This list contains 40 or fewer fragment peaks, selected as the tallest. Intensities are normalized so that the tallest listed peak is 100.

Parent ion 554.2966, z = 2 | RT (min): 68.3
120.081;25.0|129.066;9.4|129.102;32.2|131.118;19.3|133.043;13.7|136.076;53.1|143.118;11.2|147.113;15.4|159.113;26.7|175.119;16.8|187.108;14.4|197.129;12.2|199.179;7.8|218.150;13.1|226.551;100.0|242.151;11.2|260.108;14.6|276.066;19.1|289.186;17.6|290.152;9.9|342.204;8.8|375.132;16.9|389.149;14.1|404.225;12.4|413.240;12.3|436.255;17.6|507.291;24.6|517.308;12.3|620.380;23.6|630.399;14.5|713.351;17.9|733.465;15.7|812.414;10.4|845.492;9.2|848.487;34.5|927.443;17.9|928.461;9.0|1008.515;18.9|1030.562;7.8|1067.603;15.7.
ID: VC[+57.0215]DLLAFAAK - secure
PTMs: carbamidomethylation on C2
Molecular formula: C50H82N12O14S
Share of listed intensity explained: 43%
Protein match: Glyceraldehyde-3-phosphate dehydrogenase (FOMPIDRAFT_1024445, S8FB90)
Position in protein: 323-332
Observed mass: 1106.579 Da
Stretches of unproven order: none
Explained peaks: y1 +K at 147.113, y2 +A at 218.150, y3 +A at 289.186, y4 +F at 436.255, y5 +A at 507.291, y6 +L at 620.380, y7 +L at 733.465, y8 +D at 848.487, y9 +C[+57.0215] at 1008.515, b2 +VC[+57.0215] at 260.108, b3 +D at 375.132, y1-H2O at 129.102, int. AFA at 290.152, int. DLL at 342.204, int. C[+57.0215]DL at 389.149, int. DLLA at 413.240, imm(F) at 120.081, imm(C(cam)) at 133.043

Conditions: Derived from Fomitopsis pinicola. Digested with trypsin. Instrument = Orbitrap Exploris 480.